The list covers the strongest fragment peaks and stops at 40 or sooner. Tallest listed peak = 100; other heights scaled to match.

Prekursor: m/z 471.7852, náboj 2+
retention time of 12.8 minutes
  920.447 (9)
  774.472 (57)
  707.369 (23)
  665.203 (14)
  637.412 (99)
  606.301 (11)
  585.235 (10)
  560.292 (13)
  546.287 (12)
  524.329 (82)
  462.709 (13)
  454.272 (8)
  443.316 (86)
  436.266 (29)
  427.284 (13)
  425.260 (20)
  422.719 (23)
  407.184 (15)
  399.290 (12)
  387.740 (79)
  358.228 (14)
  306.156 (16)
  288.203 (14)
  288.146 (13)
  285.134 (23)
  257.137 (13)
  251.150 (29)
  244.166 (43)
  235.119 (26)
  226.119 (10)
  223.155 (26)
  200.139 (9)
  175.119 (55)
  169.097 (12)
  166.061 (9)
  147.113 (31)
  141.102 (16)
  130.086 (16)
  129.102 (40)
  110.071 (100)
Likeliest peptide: APHLVHLR, 0.99
Molecular formula: C43H71N15O9 | Calculated mass: 941.5559 Da | Precursor mass error: -0.1 ppm | Matched intensity: 59% | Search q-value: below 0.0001 | Protein: Acetyl-CoA acetyltransferase 2 (ACAT2, Q17QI3) | Residues: 125-132 | Residues whose order the peaks leave open: none
Annotation:
  920.447 (9) = ?
  774.472 (57) = y6
  707.369 (23) = ?
  665.203 (14) = ?
  637.412 (99) = y5
  606.301 (11) = ?
  585.235 (10) = ?
  560.292 (13) = ?
  546.287 (12) = ?
  524.329 (82) = y4
  462.709 (13) = ?
  454.272 (8) = ?
  443.316 (86) = ?
  436.266 (29) = y7++
  427.284 (13) = ?
  425.260 (20) = y3
  422.719 (23) = ?
  407.184 (15) = ?
  399.290 (12) = ?
  387.740 (79) = y6++
  358.228 (14) = ?
  306.156 (16) = b3
  288.203 (14) = y2
  288.146 (13) = b3-H2O
  285.134 (23) = ?
  257.137 (13) = ?
  251.150 (29) = int HL
  244.166 (43) = ?
  235.119 (26) = int PH
  226.119 (10) = ?
  223.155 (26) = int HL-CO
  200.139 (9) = ?
  175.119 (55) = y1
  169.097 (12) = b2
  166.061 (9) = ?
  147.113 (31) = ?
  141.102 (16) = a2
  130.086 (16) = ?
  129.102 (40) = ?
  110.071 (100) = immonium H

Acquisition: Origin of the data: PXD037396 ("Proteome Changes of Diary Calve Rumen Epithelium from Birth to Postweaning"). The sample was sourced from Bos taurus. Sample details: strain: Holstein; material: rumen epithelium. The protein sample was treated with trypsin for digestion. MS/MS on Q Exactive HF, fragmentation by HCD.